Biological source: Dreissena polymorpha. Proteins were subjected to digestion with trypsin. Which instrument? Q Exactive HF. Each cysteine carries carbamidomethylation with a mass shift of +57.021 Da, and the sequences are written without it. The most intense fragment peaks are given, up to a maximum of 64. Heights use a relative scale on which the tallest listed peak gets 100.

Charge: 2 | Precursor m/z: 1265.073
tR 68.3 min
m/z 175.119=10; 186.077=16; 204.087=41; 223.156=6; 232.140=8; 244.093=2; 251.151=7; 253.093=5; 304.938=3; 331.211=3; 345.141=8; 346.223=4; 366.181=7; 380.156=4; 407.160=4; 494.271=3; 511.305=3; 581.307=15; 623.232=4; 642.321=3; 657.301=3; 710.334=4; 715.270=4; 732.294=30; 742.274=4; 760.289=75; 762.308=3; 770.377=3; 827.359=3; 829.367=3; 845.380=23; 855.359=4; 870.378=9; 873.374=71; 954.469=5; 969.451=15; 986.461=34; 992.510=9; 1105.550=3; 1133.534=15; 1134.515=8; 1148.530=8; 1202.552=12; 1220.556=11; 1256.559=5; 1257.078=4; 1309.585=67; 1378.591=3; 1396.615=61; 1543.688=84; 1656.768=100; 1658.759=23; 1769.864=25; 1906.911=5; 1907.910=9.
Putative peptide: TDQYDHIIFSPNEVCESYVGR, probability 99%
Modifications: only the fixed ones
Explained intensity: 83%
Backbone bonds with an ion: 14 of 20
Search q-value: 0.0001
Taxon: Dreissena polymorpha
Peak assignments: 175.119 [y1], 223.156 [int HI-CO], 232.140 [y2], 244.093 [int DQ], 251.151 [int HI], 253.093 [int DH], 331.211 [y3], 345.141 [b3], 494.271 [y4], 511.305 [int HIIF], 581.307 [y5], 623.232 [b5], 732.294 [a6], 742.274 [b6-H2O], 760.289 [b6], 845.380 [a7], 855.359 [b7-H2O], 870.378 [y7], 873.374 [b7], 969.451 [y8], 986.461 [b8], 1133.534 [b9], 1148.530 [y19-NH3^2], 1202.552 [b10-H2O], 1220.556 [b10], 1256.559 [precursor-NH3^2], 1309.585 [y11], 1378.591 [y12-H2O], 1396.615 [y12], 1543.688 [y13], 1656.768 [y14], 1769.864 [y15], 1906.911 [y16], 1907.910 [y16 13C]